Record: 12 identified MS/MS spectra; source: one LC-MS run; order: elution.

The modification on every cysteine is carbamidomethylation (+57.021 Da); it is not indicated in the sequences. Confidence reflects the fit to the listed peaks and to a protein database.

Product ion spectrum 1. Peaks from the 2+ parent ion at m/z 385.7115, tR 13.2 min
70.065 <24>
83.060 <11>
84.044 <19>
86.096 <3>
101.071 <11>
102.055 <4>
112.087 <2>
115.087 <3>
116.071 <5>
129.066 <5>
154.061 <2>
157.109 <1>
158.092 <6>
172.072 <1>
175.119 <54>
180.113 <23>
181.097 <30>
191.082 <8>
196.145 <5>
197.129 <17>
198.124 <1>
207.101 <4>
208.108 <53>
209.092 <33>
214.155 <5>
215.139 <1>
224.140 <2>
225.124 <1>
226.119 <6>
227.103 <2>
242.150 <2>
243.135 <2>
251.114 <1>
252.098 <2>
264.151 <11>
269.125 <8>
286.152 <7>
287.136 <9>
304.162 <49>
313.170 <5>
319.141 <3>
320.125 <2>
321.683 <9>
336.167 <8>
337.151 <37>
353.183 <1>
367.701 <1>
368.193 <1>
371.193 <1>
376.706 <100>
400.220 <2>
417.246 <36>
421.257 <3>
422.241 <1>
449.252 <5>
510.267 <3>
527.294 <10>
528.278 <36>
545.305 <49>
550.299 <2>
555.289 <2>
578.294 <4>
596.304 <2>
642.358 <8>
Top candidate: QPAGIER
Confidence: near certain
Annotation: 175.12 y1, 304.16 y2, 417.25 y3, 545.31 y5, 642.36 y6, 321.68 y6^2, 226.12 b2, 596.30 b6, 157.11 y1-H2O, 158.09 y1-NH3, 286.15 y2-H2O, 287.14 y2-NH3, 400.22 y3-NH3, 527.29 y5-H2O, 528.28 y5-NH3, 264.15 y5-H2O^2, 313.17 y6-NH3^2, 208.11 b2-H2O, 209.09 b2-NH3, 336.17 b4-H2O, 337.15 b4-NH3, 449.25 b5-H2O, 578.29 b6-H2O, 101.07 a1, 198.12 a2, 376.71 p-H2O^2, 129.07 internal AG, 215.14 internal IE-CO, 225.12 internal IE-H2O, 242.15 internal AGI, 243.14 internal IE, 371.19 internal AGIE, 70.07 Imm-P, 84.04 Imm-E-H2O, 86.10 Imm-L/I, 102.06 Imm-E, 112.09 Imm-R-NH3

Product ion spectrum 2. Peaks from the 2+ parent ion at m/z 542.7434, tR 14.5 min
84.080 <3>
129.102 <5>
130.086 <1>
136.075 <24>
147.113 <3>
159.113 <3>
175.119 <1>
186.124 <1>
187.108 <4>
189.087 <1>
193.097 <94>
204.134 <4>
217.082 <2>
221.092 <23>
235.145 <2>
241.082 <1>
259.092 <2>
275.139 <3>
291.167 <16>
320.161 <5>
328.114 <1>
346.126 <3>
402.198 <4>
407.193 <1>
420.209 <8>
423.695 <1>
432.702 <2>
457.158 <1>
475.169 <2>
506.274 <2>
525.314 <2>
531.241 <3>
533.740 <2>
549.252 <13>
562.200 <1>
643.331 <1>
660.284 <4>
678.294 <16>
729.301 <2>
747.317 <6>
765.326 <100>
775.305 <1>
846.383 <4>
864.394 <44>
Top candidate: GYVSEEESGK
Confidence: near certain
Annotation: 147.11 y1, 204.13 y2, 291.17 y3, 420.21 y4, 549.25 y5, 678.29 y6, 765.33 y7, 864.39 y8, 432.70 y8^2, 221.09 b2, 320.16 b3, 407.19 b4, 129.10 y1-H2O, 130.09 y1-NH3, 186.12 y2-H2O, 187.11 y2-NH3, 402.20 y4-H2O, 531.24 y5-H2O, 660.28 y6-H2O, 747.32 y7-H2O, 846.38 y8-H2O, 423.70 y8-H2O^2, 193.10 a2, 533.74 p-H2O^2, 189.09 internal SE-CO, 217.08 internal SE, 241.08 internal EE-H2O, 259.09 internal EE, 328.11 internal SEE-H2O, 346.13 internal SEE, 475.17 internal SEEE, 84.08 Imm-K-NH3, 136.08 Imm-Y

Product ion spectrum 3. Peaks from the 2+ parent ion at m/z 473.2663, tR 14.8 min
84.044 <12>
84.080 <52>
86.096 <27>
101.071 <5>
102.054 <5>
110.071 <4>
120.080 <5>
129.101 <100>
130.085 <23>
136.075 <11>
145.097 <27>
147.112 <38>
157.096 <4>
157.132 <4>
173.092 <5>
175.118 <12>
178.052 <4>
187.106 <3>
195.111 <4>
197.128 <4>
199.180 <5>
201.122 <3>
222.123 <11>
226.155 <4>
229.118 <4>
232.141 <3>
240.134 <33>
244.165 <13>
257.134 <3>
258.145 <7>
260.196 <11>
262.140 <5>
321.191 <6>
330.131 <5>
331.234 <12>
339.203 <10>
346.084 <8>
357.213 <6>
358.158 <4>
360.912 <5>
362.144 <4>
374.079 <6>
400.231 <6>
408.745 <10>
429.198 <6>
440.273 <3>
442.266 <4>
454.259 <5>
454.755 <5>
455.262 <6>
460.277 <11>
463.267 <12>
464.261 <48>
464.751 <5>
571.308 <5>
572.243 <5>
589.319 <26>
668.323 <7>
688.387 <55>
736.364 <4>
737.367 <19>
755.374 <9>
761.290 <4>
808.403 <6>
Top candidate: EKVEEALK
Confidence: very likely
Annotation: 147.11 y1, 260.20 y2, 331.23 y3, 460.28 y4, 589.32 y5, 688.39 y6, 408.75 y7^2, 258.15 b2, 357.21 b3, 129.10 y1-H2O, 130.09 y1-NH3, 442.27 y4-H2O, 571.31 y5-H2O, 400.23 y7-NH3^2, 240.13 b2-H2O, 339.20 b3-H2O, 668.32 b6-H2O, 102.05 a1, 464.26 p-H2O^2, 464.75 p-NH3^2, 201.12 internal VE-CO, 229.12 internal VE, 330.13 internal EEA, 358.16 internal VEE, 429.20 internal VEEA, 84.04 Imm-E-H2O, 84.08 Imm-K-NH3, 86.10 Imm-L/I

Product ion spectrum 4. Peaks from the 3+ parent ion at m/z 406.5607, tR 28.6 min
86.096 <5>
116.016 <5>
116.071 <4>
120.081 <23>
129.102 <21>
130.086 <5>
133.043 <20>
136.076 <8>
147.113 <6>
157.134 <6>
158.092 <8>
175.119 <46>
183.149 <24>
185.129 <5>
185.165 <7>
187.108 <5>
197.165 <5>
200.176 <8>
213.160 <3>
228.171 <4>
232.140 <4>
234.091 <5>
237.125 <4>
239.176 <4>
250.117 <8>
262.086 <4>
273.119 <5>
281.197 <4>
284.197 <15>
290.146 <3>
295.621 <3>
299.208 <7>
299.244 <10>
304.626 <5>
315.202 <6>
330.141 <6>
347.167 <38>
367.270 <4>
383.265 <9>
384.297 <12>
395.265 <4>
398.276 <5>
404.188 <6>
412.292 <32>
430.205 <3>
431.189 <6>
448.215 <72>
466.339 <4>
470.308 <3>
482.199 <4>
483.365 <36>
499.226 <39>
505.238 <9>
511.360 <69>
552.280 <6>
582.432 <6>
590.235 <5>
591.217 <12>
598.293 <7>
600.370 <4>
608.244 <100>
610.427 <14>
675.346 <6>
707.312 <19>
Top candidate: KVALVVCTGDR
Confidence: near certain
Annotation: 175.12 y1, 290.15 y2, 347.17 y3, 448.22 y4, 608.24 y5, 304.63 y5^2, 707.31 y6, 228.17 b2, 299.21 b3, 412.29 b4, 511.36 b5, 610.43 b6, 158.09 y1-NH3, 273.12 y2-NH3, 330.14 y3-NH3, 430.21 y4-H2O, 431.19 y4-NH3, 590.24 y5-H2O, 591.22 y5-NH3, 295.62 y5-H2O^2, 281.20 b3-H2O, 395.27 b4-NH3, 200.18 a2, 384.30 a4, 483.37 a5, 582.43 a6, 157.13 internal AL-CO, 185.13 internal AL, 185.17 internal LV-CO, 213.16 internal LV, 234.09 internal CT-CO, 262.09 internal CT, 284.20 internal VAL, 383.27 internal VALV, 86.10 Imm-L/I, 133.04 Imm-C(cam)

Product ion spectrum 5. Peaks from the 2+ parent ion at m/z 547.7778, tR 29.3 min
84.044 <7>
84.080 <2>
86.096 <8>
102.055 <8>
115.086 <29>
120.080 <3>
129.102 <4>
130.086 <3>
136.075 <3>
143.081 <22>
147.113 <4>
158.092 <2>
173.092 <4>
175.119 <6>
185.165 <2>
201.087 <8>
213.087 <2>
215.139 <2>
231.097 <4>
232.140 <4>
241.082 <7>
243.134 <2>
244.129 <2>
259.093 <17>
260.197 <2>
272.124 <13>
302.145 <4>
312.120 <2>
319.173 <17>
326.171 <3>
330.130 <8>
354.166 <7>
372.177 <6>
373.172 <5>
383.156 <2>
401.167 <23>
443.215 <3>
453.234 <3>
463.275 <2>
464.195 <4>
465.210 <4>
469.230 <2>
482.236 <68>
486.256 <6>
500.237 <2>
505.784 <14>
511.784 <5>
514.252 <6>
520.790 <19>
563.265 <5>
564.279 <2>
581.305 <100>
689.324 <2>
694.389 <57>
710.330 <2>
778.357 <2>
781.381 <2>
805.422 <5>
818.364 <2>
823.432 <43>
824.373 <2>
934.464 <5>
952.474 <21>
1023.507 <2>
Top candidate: AAEEIVYSGR
Confidence: near certain
Annotation: 175.12 y1, 232.14 y2, 319.17 y3, 482.24 y4, 581.31 y5, 694.39 y6, 823.43 y7, 952.47 y8, 1023.51 y9, 143.08 b2, 272.12 b3, 401.17 b4, 514.25 b5, 158.09 y1-NH3, 302.15 y3-NH3, 465.21 y4-NH3, 564.28 y5-NH3, 805.42 y7-H2O, 934.46 y8-H2O, 383.16 b4-H2O, 115.09 a2, 244.13 a3, 373.17 a4, 486.26 a5, 173.09 internal AE-CO, 201.09 internal AE, 215.14 internal EI-CO, 231.10 internal EE-CO, 241.08 internal EE-H2O, 243.13 internal EI, 259.09 internal EE, 312.12 internal AEE-H2O, 330.13 internal AEE, 354.17 internal EEI-H2O, 372.18 internal EEI, 443.22 internal AEEI, 84.04 Imm-E-H2O, 86.10 Imm-L/I, 102.06 Imm-E, 136.08 Imm-Y

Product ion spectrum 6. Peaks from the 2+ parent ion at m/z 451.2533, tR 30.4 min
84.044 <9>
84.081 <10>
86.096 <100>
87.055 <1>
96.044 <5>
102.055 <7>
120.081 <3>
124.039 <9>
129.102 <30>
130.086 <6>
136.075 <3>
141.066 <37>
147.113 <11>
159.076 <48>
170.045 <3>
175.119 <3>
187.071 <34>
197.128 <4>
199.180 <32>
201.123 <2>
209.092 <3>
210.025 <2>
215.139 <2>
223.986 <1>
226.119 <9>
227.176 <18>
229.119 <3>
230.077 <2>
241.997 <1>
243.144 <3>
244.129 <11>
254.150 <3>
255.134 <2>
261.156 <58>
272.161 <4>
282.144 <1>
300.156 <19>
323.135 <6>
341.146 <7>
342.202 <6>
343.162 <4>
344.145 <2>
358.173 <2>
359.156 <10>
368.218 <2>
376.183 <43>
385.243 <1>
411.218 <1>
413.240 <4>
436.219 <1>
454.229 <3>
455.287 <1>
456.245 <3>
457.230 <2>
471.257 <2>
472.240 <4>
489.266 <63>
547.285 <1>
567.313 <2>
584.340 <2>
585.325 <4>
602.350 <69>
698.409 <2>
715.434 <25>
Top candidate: GEILIDNK
Confidence: near certain
Annotation: 147.11 y1, 261.16 y2, 376.18 y3, 489.27 y4, 602.35 y5, 715.43 y6, 187.07 b2, 300.16 b3, 413.24 b4, 129.10 y1-H2O, 130.09 y1-NH3, 243.14 y2-H2O, 244.13 y2-NH3, 358.17 y3-H2O, 359.16 y3-NH3, 471.26 y4-H2O, 472.24 y4-NH3, 584.34 y5-H2O, 585.33 y5-NH3, 698.41 y6-NH3, 282.14 b3-H2O, 159.08 a2, 272.16 a3, 385.24 a4, 199.18 internal IL-CO, 201.12 internal ID-CO, 227.18 internal IL, 229.12 internal ID, 230.08 internal DN, 342.20 internal LID, 343.16 internal IDN, 455.29 internal ILID, 456.25 internal LIDN, 84.04 Imm-E-H2O, 84.08 Imm-K-NH3, 86.10 Imm-L/I, 87.06 Imm-N, 102.06 Imm-E

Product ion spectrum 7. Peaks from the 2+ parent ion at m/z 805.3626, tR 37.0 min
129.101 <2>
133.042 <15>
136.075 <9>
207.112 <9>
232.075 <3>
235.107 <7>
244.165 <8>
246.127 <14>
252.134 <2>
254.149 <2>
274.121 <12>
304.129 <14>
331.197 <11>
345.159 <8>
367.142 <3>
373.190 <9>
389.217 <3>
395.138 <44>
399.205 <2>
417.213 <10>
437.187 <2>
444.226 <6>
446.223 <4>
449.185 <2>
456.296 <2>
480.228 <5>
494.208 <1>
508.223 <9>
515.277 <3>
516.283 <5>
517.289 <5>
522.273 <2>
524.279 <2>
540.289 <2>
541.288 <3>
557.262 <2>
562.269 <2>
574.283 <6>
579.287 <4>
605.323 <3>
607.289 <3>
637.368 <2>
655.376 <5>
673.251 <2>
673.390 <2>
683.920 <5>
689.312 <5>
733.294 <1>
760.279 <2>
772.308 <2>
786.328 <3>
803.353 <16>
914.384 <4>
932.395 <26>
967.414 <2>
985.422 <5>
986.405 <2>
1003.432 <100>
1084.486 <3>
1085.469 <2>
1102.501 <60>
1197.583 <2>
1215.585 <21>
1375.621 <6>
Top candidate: YACLVAENDQDSPK
Confidence: near certain
Annotation: 244.17 y2, 331.20 y3, 446.22 y4, 574.28 y5, 689.31 y6, 803.35 y7, 932.40 y8, 1003.43 y9, 1102.50 y10, 1215.59 y11, 1375.62 y12, 235.11 b2, 395.14 b3, 508.22 b4, 607.29 b5, 129.10 y1-H2O, 557.26 y5-NH3, 786.33 y7-NH3, 914.38 y8-H2O, 985.42 y9-H2O, 986.41 y9-NH3, 1084.49 y10-H2O, 1085.47 y10-NH3, 1197.58 y11-H2O, 207.11 a2, 367.14 a3, 480.23 a4, 232.08 internal AC, 246.13 internal CL-CO, 274.12 internal CL, 345.16 internal ACL, 373.19 internal CLV, 444.23 internal ACLV, 133.04 Imm-C(cam), 136.08 Imm-Y

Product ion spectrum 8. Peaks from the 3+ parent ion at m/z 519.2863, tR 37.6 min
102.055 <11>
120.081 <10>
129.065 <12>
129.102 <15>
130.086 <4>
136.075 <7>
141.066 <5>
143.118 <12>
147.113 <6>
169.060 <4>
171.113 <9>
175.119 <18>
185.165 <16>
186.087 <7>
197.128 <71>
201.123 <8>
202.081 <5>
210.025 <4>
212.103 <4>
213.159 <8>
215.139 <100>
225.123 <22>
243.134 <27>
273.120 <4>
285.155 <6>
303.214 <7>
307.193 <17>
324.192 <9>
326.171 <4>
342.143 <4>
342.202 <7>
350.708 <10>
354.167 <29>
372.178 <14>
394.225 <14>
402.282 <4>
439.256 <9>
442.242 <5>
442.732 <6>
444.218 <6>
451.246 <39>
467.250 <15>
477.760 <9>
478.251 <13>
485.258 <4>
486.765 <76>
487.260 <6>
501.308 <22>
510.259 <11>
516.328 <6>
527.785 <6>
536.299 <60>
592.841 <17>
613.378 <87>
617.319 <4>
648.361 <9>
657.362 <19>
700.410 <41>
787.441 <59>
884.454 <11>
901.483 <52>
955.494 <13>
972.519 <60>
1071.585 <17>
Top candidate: EIEIVANSSPNVKR
Confidence: near certain
Annotation: 175.12 y1, 303.21 y2, 402.28 y3, 516.33 y4, 613.38 y5, 307.19 y5^2, 700.41 y6, 350.71 y6^2, 787.44 y7, 394.23 y7^2, 901.48 y8, 451.25 y8^2, 972.52 y9, 486.77 y9^2, 1071.59 y10, 536.30 y10^2, 592.84 y11^2, 657.36 y12^2, 243.13 b2, 372.18 b3, 485.26 b4, 884.45 y8-NH3, 442.24 y8-H2O^2, 442.73 y8-NH3^2, 955.49 y9-NH3, 477.76 y9-H2O^2, 478.25 y9-NH3^2, 527.79 y10-NH3^2, 648.36 y12-H2O^2, 225.12 b2-H2O, 354.17 b3-H2O, 467.25 b4-H2O, 102.06 a1, 215.14 a2, 143.12 internal VA-CO, 171.11 internal VA, 185.17 internal IV-CO, 186.09 internal AN, 202.08 internal NS, 212.10 internal PN, 213.16 internal IV, 273.12 internal ANS, 285.16 internal VAN, 324.19 internal EIV-H2O, 342.20 internal EIV

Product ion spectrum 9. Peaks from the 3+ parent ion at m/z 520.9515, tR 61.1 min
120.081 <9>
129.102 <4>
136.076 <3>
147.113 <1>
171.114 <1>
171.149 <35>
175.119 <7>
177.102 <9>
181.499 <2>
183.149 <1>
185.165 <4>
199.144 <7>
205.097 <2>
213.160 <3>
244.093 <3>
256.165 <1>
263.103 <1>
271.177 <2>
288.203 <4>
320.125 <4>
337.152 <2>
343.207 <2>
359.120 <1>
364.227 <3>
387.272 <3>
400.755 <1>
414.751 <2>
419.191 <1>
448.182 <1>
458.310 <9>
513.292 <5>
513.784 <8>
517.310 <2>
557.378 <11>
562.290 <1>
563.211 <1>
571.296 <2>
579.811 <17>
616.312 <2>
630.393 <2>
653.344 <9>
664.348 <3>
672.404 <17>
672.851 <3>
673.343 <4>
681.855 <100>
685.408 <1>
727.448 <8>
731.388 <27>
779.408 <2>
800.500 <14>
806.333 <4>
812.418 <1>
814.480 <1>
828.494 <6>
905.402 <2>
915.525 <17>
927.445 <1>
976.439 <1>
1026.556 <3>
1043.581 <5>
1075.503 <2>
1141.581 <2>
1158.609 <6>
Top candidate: VVGFDQDKDVAVLR
Confidence: near certain
Annotation: 175.12 y1, 288.20 y2, 387.27 y3, 458.31 y4, 557.38 y5, 672.40 y6, 800.50 y7, 400.76 y7^2, 915.53 y8, 1043.58 y9, 1158.61 y10, 579.81 y10^2, 653.34 y11^2, 681.86 y12^2, 731.39 y13^2, 199.14 b2, 256.17 b3, 271.18 y2-NH3, 1026.56 y9-NH3, 513.29 y9-H2O^2, 513.78 y9-NH3^2, 1141.58 y10-NH3, 571.30 y10-NH3^2, 672.85 y12-H2O^2, 673.34 y12-NH3^2, 171.15 a2, 171.11 internal VA, 177.10 internal GF-CO, 185.17 internal VL-CO, 205.10 internal GF, 213.16 internal VL, 244.09 internal DQ, 263.10 internal FD, 320.13 internal GFD, 359.12 internal DQD, 419.19 internal VGFD, 448.18 internal GFDQ, 120.08 Imm-F

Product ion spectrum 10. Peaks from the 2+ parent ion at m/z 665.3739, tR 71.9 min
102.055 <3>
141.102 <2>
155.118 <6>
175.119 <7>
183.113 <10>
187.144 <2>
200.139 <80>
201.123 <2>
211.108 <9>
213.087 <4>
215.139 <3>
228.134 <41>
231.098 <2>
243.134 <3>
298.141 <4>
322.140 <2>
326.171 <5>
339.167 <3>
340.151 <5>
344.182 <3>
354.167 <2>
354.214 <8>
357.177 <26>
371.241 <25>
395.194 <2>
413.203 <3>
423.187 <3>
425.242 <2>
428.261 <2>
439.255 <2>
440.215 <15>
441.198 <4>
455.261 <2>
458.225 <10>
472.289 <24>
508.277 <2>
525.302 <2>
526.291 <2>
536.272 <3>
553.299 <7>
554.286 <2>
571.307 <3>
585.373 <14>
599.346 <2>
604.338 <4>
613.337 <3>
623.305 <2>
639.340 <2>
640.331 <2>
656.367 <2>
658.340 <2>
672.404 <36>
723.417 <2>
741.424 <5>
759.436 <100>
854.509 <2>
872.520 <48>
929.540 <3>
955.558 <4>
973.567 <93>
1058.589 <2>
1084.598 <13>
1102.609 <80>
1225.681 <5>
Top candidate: NLETLSSLTPVR
Confidence: near certain
Annotation: 175.12 y1, 371.24 y3, 472.29 y4, 585.37 y5, 672.40 y6, 759.44 y7, 872.52 y8, 973.57 y9, 1102.61 y10, 228.13 b2, 357.18 b3, 458.23 b4, 571.31 b5, 658.34 b6, 354.21 y3-NH3, 455.26 y4-NH3, 741.42 y7-H2O, 854.51 y8-H2O, 955.56 y9-H2O, 1084.60 y10-H2O, 599.35 y11-H2O^2, 211.11 b2-NH3, 339.17 b3-H2O, 340.15 b3-NH3, 440.22 b4-H2O, 441.20 b4-NH3, 553.30 b5-H2O, 554.29 b5-NH3, 640.33 b6-H2O, 200.14 a2, 656.37 p-H2O^2, 183.11 internal LS-H2O, 187.14 internal TL-CO, 201.12 internal LS, 213.09 internal ET-H2O, 215.14 internal TL, 231.10 internal ET, 243.13 internal LE, 326.17 internal LET-H2O, 344.18 internal LET, 102.06 Imm-E

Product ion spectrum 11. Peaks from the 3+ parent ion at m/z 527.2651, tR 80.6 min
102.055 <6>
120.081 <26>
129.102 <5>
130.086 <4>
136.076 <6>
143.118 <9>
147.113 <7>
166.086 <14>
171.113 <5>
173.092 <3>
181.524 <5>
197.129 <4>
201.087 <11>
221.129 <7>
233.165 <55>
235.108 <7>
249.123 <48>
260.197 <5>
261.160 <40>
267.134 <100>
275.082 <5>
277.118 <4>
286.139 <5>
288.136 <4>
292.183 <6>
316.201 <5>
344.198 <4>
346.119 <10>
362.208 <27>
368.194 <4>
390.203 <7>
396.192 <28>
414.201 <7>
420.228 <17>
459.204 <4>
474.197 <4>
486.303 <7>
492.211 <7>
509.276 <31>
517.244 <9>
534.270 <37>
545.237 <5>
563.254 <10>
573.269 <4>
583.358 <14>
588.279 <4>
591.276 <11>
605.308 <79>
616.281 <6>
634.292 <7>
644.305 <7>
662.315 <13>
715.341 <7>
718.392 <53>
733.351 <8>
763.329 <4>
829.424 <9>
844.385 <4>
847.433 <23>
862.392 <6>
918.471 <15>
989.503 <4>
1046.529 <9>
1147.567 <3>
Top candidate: VADFTGAAELANCLK
Confidence: near certain
Annotation: 147.11 y1, 260.20 y2, 420.23 y3, 534.27 y4, 605.31 y5, 718.39 y6, 847.43 y7, 918.47 y8, 989.50 y9, 1147.57 y11, 171.11 b2, 286.14 b3, 591.28 b6, 662.32 b7, 733.35 b8, 862.39 b9, 129.10 y1-H2O, 130.09 y1-NH3, 517.24 y4-NH3, 588.28 y5-NH3, 829.42 y7-H2O, 573.27 b6-H2O, 644.31 b7-H2O, 715.34 b8-H2O, 844.39 b9-H2O, 143.12 a2, 173.09 internal AE-CO, 201.09 internal AE, 221.13 internal FT-CO, 249.12 internal FT, 275.08 internal NC, 346.12 internal ANC, 459.20 internal LANC, 102.06 Imm-E, 120.08 Imm-F

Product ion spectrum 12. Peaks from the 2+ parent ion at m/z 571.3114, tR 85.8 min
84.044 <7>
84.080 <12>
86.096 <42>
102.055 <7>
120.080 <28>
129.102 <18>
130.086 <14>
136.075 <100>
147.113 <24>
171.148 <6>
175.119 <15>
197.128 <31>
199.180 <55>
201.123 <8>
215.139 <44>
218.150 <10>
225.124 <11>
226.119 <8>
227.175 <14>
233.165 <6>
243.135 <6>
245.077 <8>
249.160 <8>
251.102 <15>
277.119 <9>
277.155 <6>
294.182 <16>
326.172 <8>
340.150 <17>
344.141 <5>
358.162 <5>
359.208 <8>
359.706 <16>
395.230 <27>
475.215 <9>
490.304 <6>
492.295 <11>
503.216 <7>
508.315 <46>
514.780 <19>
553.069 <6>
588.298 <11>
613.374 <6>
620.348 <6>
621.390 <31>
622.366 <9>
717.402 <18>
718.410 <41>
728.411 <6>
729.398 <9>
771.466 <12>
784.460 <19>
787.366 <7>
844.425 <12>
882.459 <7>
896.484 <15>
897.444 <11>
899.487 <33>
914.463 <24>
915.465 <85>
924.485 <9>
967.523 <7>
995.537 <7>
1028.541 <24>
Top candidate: ELDYILTFK
Confidence: near certain
Annotation: 147.11 y1, 294.18 y2, 395.23 y3, 508.32 y4, 784.46 y6, 899.49 y7, 243.14 b2, 358.16 b3, 129.10 y1-H2O, 130.09 y1-NH3, 277.16 y2-NH3, 490.30 y4-H2O, 882.46 y7-NH3, 995.54 y8-NH3, 225.12 b2-H2O, 340.15 b3-H2O, 503.22 b4-H2O, 102.06 a1, 215.14 a2, 199.18 internal IL-CO, 227.18 internal IL, 84.04 Imm-E-H2O, 84.08 Imm-K-NH3, 86.10 Imm-L/I, 120.08 Imm-F, 136.08 Imm-Y

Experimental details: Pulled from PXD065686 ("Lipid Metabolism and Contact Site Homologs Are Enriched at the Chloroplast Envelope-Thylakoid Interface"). The sample was obtained from Lathyrus oleraceus. Pea chloroplasts were lysed, and membranes were separated on discontinuous then continuous sucrose gradients. Fractions were TCA-precipitated, gel-loaded and digested in-gel with trypsin. Peptides were run by nano-LC-MS/MS on a CSH C18 column with an Orbitrap Eclipse and searched with Mascot. Recorded for this sample: material: chloroplast membrane fraction; extract: sucrose gradient membrane fraction, in-gel tryptic digest. The protein sample was treated with trypsin for digestion. Analysis was carried out on Orbitrap Eclipse.